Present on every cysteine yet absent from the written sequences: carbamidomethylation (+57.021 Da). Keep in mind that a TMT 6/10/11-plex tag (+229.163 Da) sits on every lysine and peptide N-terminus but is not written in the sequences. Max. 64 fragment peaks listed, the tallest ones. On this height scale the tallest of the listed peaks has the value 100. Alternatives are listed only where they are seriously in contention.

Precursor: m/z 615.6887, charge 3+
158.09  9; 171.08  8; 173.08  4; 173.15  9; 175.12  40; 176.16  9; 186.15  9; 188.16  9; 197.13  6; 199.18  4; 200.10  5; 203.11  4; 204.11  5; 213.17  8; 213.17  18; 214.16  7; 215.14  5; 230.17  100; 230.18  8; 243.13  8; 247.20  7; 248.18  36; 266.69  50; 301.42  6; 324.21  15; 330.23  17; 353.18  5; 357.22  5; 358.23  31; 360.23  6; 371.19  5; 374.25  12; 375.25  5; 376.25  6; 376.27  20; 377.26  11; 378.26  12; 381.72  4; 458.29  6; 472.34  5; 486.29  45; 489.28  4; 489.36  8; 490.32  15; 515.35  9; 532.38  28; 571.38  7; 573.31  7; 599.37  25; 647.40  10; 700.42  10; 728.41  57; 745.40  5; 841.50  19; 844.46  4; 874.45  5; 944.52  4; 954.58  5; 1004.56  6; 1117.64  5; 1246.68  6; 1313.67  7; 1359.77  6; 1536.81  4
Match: QQLELLEDDKR
Confidence in the match: 0.99
Chemical formula: C74[13C]8H139N19[15N]2O26
Mass error: +1.8 ppm
Intensity explained: 66%
Protein's organism: Mus musculus
Observed mass: 1844.044 Da
Labelled peaks: 230.17 = tag ion; 728.41 = b4; 266.69 = y2²⁺; 486.29 = b2; 175.12 = y1; 358.23 = b1; 532.38 = y2; 599.37 = b3; 841.50 = b5; 330.23 = a1; 324.21 = y3²⁺; 700.42 = a4; 647.40 = y3; 515.35 = y2-NH3; 158.09 = y1-NH3; 243.13 = internal LE; 1313.67 = b9; 571.38 = a3; 1246.68 = y8; 1359.77 = y9; 1004.56 = y6; 458.29 = a2; 954.58 = b6; 1117.64 = y7; 371.19 = internal QLE; 745.40 = y4-NH3; 353.18 = internal QLE-H2O; 874.45 = y5-NH3; 215.14 = internal LE-CO; 381.72 = y4²⁺

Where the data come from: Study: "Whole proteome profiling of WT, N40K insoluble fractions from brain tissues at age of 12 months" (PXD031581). The sample comes from Mus musculus. Sample details: run type: fraction series; material: hippocampus; time: 12 months of age; extract: RIPA-insoluble fraction (8 M urea, 2% SDS); tmt mix: wild type and N40K transgenic; fraction: 32. The enzyme used for digestion was trypsin. Fragmentation: HCD; instrument: Q Exactive HF.